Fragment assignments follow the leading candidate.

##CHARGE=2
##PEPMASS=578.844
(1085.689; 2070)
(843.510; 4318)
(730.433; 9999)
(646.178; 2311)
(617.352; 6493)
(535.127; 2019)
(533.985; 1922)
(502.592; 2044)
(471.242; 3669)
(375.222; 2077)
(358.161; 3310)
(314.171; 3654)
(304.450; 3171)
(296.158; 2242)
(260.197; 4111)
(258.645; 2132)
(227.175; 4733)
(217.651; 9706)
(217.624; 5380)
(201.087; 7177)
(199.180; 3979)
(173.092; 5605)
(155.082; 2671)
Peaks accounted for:
  260.20 y2
  375.22 y3
  617.35 y5
  730.43 y6
  843.51 y7
  201.09 b2
  314.17 b3
  296.16 b3-H2O
  173.09 a2
  199.18 int(LL-CO)
  227.18 int(LL)
  358.16 int(LED)
  471.24 int(LLED)
Rank 1: EALLLLEDIK
Posterior probability: 99%
PTMs: none
Molecular formula: C53H93N11O17
Calculated mass: 1155.6751 Da
Explained intensity: 65%
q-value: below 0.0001
Source protein: Mitochondrial ribonuclease P catalytic subunit (PRORP, O15091)
Protein's organism: Homo sapiens
Order not shown by the fragments: E1-A2, L6-E7, I9-K10

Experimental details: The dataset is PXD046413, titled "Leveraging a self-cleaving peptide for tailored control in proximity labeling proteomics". Source species: Homo sapiens. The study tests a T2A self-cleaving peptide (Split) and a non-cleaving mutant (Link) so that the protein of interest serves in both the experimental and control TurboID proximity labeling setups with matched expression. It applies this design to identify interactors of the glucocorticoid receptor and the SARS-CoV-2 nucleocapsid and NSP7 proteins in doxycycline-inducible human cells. Protease: trypsin. Spectrometer: Q Exactive HF. Fragments with a clear isotope pattern were recalculated as singly charged ions.